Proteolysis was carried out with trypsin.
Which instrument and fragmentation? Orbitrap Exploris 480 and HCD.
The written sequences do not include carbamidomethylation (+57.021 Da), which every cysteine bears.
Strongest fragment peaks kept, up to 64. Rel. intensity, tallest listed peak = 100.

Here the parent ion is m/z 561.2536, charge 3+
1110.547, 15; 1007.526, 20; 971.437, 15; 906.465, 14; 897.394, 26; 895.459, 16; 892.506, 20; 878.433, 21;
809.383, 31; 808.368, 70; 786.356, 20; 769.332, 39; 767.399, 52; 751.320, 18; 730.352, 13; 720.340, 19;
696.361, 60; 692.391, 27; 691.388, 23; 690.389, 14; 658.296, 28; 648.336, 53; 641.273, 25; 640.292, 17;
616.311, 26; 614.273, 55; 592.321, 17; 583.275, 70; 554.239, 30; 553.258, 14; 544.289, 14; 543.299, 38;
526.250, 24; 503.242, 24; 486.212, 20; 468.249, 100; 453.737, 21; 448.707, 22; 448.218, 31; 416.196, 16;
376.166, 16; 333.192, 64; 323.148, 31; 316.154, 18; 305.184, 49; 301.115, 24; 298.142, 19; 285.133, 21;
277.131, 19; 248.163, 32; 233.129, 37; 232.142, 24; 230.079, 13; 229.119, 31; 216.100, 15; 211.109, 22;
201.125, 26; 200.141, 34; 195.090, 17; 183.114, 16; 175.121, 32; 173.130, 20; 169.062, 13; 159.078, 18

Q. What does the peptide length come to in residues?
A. Residues: 14.

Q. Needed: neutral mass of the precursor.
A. Taking the proton mass 1.00728 off the m/z and then multiplying by 3 gives 1680.739 Da.

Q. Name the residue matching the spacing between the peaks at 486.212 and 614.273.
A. Observed difference: 128.061. Matching residue: glutamine (Q). Residue mass: 128.059.

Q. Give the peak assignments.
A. y1 at 175.121 | y3 at 333.192 | y4 at 448.218 | y6 at 648.336 | y7 at 808.368 | y8 at 971.437 | b2 at 195.090 | b3 at 323.148 | b4 at 486.212 | b5 at 614.273 | y4-17^2 at 216.100 | y5-18 at 543.299 | int(SID-18) at 298.142 | int(SID) at 316.154

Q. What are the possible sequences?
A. GHQYQPYCSIDGTR
Confidence in the match: near certain, 99%
Close rivals: none

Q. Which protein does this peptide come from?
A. Vitellogenin (VG, Q27309), residues 1444 to 1457; number of other genes with the same peptide: 1.

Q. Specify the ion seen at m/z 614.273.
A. The signal at m/z 614.273 is annotated b5: the first 5 residues (GHQYQ), charge 1+.